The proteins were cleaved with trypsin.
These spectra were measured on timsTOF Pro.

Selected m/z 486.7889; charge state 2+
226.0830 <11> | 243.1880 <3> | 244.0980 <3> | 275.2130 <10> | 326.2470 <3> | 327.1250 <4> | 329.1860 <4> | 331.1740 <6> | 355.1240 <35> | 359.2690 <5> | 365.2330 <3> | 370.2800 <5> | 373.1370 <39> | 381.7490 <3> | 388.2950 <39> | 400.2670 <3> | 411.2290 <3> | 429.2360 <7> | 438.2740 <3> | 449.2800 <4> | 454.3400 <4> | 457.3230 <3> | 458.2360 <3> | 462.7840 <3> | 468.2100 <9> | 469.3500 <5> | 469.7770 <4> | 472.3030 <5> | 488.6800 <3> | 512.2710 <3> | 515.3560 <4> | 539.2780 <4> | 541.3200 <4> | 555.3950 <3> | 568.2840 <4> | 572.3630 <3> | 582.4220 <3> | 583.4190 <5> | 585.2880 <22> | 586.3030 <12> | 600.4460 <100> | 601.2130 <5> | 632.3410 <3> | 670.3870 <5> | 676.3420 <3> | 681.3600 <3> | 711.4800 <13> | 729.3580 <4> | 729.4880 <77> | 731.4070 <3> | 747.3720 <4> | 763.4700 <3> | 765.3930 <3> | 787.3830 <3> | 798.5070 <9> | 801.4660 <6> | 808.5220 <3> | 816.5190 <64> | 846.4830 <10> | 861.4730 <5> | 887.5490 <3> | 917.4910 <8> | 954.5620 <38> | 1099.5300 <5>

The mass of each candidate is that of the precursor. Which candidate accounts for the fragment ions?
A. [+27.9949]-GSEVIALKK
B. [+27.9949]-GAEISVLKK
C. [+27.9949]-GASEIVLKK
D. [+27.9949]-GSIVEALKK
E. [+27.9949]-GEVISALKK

C.

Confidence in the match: 0.90
Fragment annotation: b3-H2O 226.08, y2 275.21, int. IVL 326.25, b4-H2O 355.12, y3-H2O 370.28, b4 373.14, y3 388.30, int. SEIV 429.24, int. IVLK 454.34, b5-H2O 468.21, y4-H2O 469.35, y5-NH3 583.42, b6 585.29, y5 600.45, y6-H2O 711.48, y6 729.49, y7-H2O 798.51, y7 816.52, y8 887.55